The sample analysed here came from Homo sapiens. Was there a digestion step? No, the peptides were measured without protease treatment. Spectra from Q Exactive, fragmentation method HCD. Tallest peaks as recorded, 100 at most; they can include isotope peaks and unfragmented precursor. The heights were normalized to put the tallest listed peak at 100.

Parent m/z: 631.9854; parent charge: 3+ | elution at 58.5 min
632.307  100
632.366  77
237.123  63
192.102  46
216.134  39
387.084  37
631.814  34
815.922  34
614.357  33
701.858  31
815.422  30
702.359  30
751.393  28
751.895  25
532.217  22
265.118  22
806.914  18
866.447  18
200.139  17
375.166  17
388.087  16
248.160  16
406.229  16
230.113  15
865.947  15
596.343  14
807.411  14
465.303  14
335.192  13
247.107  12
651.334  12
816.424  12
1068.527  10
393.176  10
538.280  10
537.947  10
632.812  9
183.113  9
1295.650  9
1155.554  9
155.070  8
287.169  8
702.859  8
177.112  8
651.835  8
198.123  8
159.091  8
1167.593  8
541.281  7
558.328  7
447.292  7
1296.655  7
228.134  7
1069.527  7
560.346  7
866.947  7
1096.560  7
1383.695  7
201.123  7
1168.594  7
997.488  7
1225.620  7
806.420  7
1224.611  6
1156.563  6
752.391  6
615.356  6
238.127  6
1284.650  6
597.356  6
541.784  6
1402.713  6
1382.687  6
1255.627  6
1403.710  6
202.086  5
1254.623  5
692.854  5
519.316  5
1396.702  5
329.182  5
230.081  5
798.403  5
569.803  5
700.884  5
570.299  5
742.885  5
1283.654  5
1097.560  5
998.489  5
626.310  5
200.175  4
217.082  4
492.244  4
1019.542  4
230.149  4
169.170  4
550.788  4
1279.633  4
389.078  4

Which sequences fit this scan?
YTQVTYYRNWIASKT
Assignment confidence: almost certain, 99%
Alternative assignments: none

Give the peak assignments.
y(2) 248.160 | y(3) 335.192 | y(4) 406.229 | y(5) 519.316 | y(9) 2+ 569.803 | y(10) 2+ 651.334 | y(11) 1402.713 | y(11) 2+ 701.858 | y(12) 2+ 751.393 | y(13) 2+ 815.422 | y(14) 2+ 865.947 | b(2) 265.118 | b(3) 393.176 | b(4) 492.244 | y(2)-H2O 230.149 | y(10)-H2O 1283.654 | y(11)-H2O 2+ 692.854 | y(12)-NH3 2+ 742.885 | y(13)-H2O 2+ 806.420 | y(13)-NH3 2+ 806.914 | b(2)-H2O 247.107 | b(3)-H2O 375.166 | a(2) 237.123 | parent-NH3 3+ 626.310 | internal ASK 287.169 | internal TQV 329.182 | immonium W 159.091 | a(2) isotope 238.127 | y(9) 2+ isotope 570.299 | y(10) 2+ isotope 651.835 | y(11) 2+ isotope 702.359 | y(11) 2+ 2nd isotope 702.859 | y(12) 2+ isotope 751.895 | y(12) 2+ 2nd isotope 752.391 | y(13)-NH3 2+ isotope 807.411 | y(13) 2+ isotope 815.922 | y(13) 2+ 2nd isotope 816.424 | y(14) 2+ isotope 866.447 | y(14) 2+ 2nd isotope 866.947 | y(10)-H2O isotope 1284.650 | y(11) isotope 1403.710